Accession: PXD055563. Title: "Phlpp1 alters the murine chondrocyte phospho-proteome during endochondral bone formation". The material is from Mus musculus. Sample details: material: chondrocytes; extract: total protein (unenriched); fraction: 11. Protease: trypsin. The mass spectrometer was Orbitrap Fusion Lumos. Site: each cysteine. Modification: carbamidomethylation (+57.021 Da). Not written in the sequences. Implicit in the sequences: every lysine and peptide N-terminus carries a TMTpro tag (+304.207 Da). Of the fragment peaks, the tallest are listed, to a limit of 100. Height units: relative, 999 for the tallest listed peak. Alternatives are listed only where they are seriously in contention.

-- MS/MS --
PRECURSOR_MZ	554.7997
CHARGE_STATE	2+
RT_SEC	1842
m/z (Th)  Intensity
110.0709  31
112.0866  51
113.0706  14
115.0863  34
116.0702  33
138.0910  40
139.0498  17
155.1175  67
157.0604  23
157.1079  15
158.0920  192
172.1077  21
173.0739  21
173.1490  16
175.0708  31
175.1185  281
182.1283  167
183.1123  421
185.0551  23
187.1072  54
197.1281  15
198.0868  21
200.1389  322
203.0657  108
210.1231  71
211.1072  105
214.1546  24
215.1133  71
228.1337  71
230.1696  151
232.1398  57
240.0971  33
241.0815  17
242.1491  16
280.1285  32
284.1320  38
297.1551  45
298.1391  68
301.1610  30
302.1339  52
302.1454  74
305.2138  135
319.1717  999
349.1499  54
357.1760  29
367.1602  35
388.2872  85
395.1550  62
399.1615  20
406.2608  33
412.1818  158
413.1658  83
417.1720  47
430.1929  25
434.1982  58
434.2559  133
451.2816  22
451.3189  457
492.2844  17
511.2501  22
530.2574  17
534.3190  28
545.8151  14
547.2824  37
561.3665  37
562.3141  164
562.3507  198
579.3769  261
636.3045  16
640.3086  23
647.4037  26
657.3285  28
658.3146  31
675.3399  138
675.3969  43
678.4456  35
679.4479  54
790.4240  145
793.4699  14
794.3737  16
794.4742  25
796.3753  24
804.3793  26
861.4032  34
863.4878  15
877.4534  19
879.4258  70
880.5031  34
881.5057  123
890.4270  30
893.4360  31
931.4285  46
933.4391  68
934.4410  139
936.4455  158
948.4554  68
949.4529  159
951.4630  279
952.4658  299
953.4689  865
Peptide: EQLDSGR
Confidence: almost certain, 99%
Mods: only the fixed ones | Chemical formula: C39[13C]7H78N12[15N]2O17 | Calculated monoisotopic mass: 1107.5845 Da | Error: +0.3 ppm | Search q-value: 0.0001 | From protein: Peptidyl-prolyl cis-trans isomerase-like 4 (Ppil4, Q9CXG3) | Protein positions: 184-190 | Organism: Mus musculus | Neutral mass: 1107.585 Da | Order not shown by the fragments: none
Peak labels:
immonium R-NH3	112.0866
y_1-H2O	157.1079
y_1-NH3	158.0920
y_1	175.1185
y_2-NH3	215.1133
y_2	232.1398
y_3-H2O	301.1610
y_3-NH3	302.1454
whole tag	305.2138
y_3	319.1717
internal-QLD	357.1760
a_1	406.2608
y_4-NH3	417.1720
y_4	434.1982
b_1	434.2559
y_5-NH3	530.2574
a_2	534.3190
y_5	547.2824
b_2	562.3141
a_3	647.4037
y_6-H2O	657.3285
y_6-NH3	658.3146
y_6	675.3399
b_3	675.3969
b_4	790.4240
b_5	877.4534